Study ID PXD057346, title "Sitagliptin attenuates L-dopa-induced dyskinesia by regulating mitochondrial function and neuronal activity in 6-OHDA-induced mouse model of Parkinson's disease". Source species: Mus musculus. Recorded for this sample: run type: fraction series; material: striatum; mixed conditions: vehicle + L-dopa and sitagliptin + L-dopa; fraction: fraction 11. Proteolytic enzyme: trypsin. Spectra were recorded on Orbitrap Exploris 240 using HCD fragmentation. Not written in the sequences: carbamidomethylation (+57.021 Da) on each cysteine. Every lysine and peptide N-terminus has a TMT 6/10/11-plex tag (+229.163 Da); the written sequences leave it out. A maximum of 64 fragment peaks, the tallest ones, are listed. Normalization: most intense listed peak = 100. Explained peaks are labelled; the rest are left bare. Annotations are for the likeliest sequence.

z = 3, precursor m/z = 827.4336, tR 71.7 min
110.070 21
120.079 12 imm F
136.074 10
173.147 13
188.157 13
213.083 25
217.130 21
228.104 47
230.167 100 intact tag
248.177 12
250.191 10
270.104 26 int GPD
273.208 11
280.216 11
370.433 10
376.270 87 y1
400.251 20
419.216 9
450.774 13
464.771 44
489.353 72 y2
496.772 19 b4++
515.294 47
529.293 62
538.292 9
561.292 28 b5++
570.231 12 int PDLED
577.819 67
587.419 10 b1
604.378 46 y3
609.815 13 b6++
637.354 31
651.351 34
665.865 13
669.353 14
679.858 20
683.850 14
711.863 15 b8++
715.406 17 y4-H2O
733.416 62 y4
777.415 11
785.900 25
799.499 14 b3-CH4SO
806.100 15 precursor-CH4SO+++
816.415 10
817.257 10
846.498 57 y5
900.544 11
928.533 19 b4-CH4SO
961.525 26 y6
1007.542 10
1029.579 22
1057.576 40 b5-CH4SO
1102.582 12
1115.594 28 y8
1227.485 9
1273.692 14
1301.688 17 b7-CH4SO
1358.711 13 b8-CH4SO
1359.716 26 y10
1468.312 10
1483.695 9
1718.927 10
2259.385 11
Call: KM[Oxidation]EEEPFGPDLEDLK
Match probability: 99%
PTMs: oxidation on M2 | Molecular formula: C102[13C]12H181N20[15N]3O35S | Theoretical neutral mass: 2479.3125 Da | Intensity explained: 50% | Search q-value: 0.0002 | From protein: Dystrophin (Dmd, P11531) | Residues: 475-489 | Taxon: Mus musculus | Residues whose order the peaks leave open: M2-E4